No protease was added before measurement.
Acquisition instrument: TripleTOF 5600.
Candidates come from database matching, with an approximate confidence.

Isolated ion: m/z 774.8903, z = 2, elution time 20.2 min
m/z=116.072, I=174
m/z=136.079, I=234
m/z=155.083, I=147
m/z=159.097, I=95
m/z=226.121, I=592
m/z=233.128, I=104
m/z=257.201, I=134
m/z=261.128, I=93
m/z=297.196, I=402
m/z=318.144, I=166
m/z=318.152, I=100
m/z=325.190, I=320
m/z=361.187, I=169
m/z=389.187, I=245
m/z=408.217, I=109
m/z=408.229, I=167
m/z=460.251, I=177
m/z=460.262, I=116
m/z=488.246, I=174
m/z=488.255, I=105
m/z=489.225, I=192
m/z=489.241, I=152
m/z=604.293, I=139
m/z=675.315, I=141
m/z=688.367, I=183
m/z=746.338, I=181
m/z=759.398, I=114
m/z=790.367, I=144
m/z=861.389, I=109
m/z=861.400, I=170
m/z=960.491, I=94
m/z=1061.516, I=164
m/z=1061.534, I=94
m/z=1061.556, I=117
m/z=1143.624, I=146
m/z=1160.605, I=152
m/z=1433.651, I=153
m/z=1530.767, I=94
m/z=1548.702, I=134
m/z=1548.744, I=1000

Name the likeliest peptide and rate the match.
  YPGAVTVAWKADSSP, probability 99%

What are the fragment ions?
  116.07 y1
  604.29 y6
  790.37 y7
  861.40 y8
  960.49 y9
  1061.53 y10
  1160.61 y11
  261.13 b2
  318.14 b3
  389.19 b4
  488.25 b5
  688.37 b7
  759.40 b8
  233.13 a2
  361.19 a4
  226.12 int. PGA
  325.19 int. PGAV

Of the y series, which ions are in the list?
y1, y6, y7, y8, y9, y10 and y11.

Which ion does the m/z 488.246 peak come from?
You are looking at b5 at m/z 488.246, which corresponds to the first 5 residues (YPGAV), charge 1+.